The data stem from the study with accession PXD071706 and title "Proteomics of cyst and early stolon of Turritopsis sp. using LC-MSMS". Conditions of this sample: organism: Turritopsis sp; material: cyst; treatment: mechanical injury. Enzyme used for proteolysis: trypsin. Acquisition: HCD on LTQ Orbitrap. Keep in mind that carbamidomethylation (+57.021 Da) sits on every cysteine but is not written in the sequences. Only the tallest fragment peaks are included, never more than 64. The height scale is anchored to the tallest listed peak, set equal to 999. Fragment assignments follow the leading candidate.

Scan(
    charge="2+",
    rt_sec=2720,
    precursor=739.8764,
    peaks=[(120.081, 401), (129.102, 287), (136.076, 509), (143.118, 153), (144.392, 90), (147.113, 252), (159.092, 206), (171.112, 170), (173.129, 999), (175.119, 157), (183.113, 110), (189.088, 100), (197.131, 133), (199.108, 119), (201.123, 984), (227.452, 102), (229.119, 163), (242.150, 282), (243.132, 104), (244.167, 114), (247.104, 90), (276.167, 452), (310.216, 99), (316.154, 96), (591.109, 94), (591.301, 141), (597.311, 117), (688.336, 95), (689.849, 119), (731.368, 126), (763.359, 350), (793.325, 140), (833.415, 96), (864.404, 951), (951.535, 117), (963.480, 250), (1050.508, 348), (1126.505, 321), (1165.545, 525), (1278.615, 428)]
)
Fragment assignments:
  173.129 a_2
  175.119 y_1
  183.113 b_2-H2O
  201.123 b_2
  229.119 int. LD
  276.167 y_2
  591.301 y_5
  688.336 y_6-H2O
  731.368 parent-NH3 2+
  763.359 y_7
  864.404 y_8
  963.480 y_9
  1050.508 y_10
  1165.545 y_11
  1278.615 y_12
Plausible peptides: {"TVLDSVTGDLSDTR": "99%"}
Modifications: none
Chemical formula: C60H103N17O26
Calculated mass: 1477.7260 Da
Bond coverage: 9 of 13
Measured neutral mass: 1477.738 Da
Residues the ladder does not order: T1-V2, G8-D9, L10-D12